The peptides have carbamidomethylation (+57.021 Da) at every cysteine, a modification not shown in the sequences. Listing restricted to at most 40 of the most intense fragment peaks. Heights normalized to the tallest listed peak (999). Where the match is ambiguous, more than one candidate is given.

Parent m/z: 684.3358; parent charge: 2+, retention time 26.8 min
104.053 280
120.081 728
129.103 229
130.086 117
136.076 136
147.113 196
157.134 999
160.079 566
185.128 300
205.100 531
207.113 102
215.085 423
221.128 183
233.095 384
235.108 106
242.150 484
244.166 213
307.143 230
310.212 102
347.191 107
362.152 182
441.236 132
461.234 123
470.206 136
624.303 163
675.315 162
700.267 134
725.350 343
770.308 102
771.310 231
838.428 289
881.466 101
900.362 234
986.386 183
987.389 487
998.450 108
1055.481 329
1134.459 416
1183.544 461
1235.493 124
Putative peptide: AIGAGCITYNAEK, probability 99%
Modifications: only the fixed ones | Molecular formula: C58H94N16O20S | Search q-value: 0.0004 | Organism: Psylliodes chrysocephalus | Order taken from the database: A1-I2, A11-E12
Ion assignments: a(2) at 157.134, b(3) at 242.150, y(11) at 1183.544, y(6) at 725.350, y(9) at 1055.481, b(2) at 185.128, y(7) at 838.428, y(1)-H2O at 129.103, y(1) at 147.113, y(5) at 624.303, Y immonium at 136.076, y(4) at 461.234, y(1)-NH3 at 130.086, y(8) at 998.450, y(3) at 347.191

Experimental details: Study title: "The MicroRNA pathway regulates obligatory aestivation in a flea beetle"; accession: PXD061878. Source species: Psylliodes chrysocephalus. Recorded for this sample: material: whole body, adult females (pool of 4). The digest was prepared with trypsin. MS2 spectra: HCD, acquired on Q Exactive.